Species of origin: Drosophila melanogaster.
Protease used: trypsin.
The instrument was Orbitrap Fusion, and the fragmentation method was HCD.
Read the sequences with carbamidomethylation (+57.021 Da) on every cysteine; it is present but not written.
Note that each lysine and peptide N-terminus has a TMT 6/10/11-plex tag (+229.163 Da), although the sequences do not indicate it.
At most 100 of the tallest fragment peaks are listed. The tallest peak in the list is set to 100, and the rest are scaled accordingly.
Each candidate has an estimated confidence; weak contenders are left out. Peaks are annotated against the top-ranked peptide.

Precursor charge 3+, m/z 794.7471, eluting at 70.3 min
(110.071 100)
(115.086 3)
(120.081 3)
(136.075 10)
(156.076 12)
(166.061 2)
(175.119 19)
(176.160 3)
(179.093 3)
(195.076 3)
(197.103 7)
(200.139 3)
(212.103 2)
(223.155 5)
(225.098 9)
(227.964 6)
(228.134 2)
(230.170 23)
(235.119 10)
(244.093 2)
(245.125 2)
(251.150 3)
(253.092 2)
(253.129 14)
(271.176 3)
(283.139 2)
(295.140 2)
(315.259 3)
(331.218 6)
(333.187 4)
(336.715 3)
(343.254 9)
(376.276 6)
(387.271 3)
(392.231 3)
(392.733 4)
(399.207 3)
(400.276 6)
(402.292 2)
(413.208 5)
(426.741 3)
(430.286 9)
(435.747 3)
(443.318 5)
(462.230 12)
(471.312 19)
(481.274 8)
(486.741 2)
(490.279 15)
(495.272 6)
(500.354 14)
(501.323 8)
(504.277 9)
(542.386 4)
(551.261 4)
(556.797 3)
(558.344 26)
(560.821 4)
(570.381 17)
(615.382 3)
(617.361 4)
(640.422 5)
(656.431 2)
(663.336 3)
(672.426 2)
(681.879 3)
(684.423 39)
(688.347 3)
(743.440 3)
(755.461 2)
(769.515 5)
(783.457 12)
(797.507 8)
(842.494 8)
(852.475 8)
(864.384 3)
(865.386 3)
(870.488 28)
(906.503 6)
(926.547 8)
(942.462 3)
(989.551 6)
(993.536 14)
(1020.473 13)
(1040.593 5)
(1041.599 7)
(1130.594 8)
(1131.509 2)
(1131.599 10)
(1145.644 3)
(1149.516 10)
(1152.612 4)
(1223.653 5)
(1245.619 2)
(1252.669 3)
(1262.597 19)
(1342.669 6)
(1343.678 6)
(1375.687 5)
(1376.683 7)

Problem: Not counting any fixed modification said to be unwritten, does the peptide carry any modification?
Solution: None.

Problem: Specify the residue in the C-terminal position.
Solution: Arginine, written R.

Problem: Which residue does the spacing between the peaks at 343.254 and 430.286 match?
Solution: The gap equals 87.032 and corresponds to serine (S), which has a residue mass of 87.032.

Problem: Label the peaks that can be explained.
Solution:
| m/z | ion |
|---|---|
| 175.119 | y1 +R |
| 333.187 | y3 +AS |
| 462.230 | y4 +E |
| 864.384 | y7 +TWD |
| 1020.473 | y9 +GV |
| 1149.516 | y10 +E |
| 1262.597 | y11 +L |
| 1375.687 | y12 +I |
| 688.347 | y12^2 |
| 343.254 | b1 +I |
| 430.286 | b2 +S |
| 501.323 | b3 +A |
| 558.344 | b4 +G |
| 783.457 | b6 +PQ |
| 870.488 | b7 +S |
| 504.277 | b8^2 +H |
| 560.821 | b9^2 +I |
| 617.361 | b10^2 +L |
| 681.879 | b11^2 +E |
| 245.125 | y2-NH3 |
| 1131.509 | y10-H2O |
| 852.475 | b7-H2O |
| 495.272 | b8-H2O^2 |
| 315.259 | a1 |
| 402.292 | a2 |
| 755.461 | a6 |
| 842.494 | a7 |
| 197.103 | int(SH-CO) |
| 223.155 | int(HI-CO) |
| 225.098 | int(SH) |
| 251.150 | int(HI) |
| 283.139 | int(GPQ) |
| 110.071 | H immonium |
| 230.170 | intact tag |
| 865.386 | y7 isotope |
| 1376.683 | y12 isotope |

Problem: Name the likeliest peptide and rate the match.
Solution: ISAGPQSHILEGVTWDEASR
P(correct): 99%

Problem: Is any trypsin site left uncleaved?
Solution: None were missed.

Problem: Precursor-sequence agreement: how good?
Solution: The calculated m/z comes out at 794.7466, for an error of +0.7 ppm.

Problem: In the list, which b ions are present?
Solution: b1, b2, b3, b4, b6, b7, b8, b9, b10 and b11.

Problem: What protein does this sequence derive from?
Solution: Protein hu-li tai shao (hts, Q02645), residues 519 to 538 (not unique: other genes encoding it, 3).